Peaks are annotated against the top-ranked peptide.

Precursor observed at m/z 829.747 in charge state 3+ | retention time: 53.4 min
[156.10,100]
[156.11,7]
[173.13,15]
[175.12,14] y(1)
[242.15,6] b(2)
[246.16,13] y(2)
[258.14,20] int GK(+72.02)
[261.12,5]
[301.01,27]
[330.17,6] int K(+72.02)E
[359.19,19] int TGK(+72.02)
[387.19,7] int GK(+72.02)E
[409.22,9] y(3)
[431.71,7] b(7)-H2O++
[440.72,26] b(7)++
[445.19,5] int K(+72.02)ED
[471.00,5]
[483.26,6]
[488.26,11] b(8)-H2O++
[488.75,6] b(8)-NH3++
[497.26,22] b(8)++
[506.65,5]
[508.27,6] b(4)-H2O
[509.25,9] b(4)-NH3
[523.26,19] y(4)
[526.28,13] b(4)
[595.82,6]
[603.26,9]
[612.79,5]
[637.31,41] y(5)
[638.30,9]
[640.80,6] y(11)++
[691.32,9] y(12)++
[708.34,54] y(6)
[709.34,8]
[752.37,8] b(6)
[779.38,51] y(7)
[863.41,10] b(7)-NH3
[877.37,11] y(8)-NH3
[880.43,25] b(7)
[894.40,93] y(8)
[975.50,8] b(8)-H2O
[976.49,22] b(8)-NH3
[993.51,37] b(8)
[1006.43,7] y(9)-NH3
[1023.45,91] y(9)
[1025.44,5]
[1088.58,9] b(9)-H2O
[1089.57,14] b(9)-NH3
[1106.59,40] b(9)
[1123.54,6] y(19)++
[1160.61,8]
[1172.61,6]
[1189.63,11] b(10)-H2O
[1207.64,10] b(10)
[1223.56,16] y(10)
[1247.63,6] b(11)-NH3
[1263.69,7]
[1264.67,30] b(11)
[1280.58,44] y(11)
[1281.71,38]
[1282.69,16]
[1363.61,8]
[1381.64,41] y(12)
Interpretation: QLFHPEQLITGK(+72.02)EDAANNYAR, 90%
Calculated monoisotopic mass: 2486.2190 Da
Bonds covered: 17 of 20
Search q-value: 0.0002
Observed mass: 2486.219 Da

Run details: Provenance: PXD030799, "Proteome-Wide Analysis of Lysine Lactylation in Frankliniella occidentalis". Taxonomy: Frankliniella sp. BIOUG14947-G11. The sample: material: whole insect; extract: anti-lactyllysine immunoaffinity enrichment. Proteolytic enzyme: trypsin. Tandem mass spectra were obtained on Q Exactive HF by means of HCD fragmentation.